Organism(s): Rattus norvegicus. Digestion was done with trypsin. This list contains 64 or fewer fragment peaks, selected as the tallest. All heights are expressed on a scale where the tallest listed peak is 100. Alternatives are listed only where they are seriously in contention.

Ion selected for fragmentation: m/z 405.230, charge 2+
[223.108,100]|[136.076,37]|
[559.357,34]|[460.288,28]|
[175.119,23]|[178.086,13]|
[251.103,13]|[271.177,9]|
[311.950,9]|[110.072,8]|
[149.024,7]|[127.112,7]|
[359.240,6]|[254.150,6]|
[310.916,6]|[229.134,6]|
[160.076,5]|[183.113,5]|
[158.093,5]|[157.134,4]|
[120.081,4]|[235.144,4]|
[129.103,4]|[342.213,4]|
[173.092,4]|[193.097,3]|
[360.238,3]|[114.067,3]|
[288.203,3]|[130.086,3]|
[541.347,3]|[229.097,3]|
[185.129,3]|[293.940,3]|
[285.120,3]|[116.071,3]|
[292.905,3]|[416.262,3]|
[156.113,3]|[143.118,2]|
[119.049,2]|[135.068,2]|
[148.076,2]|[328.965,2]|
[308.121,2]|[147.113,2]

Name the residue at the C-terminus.
Residue: arginine (R).

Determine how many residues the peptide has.
7 amino acid residues.

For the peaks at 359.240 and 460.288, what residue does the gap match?
The gap is 101.048, which matches threonine (T), residue mass 101.048.

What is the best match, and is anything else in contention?
SYVTAIR (confident)

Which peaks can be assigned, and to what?
136.076 Y immonium | 157.134 AI-CO internal | 158.093 y1-NH3+ | 173.092 TA internal | 175.119 y1+ | 185.129 AI internal | 223.108 a2+ | 251.103 b2+ | 271.177 y2-NH3+ | 288.203 y2+ | 342.213 y3-NH3+ | 359.240 y3+ | 460.288 y4+ | 541.347 y5-H2O+ | 559.357 y5+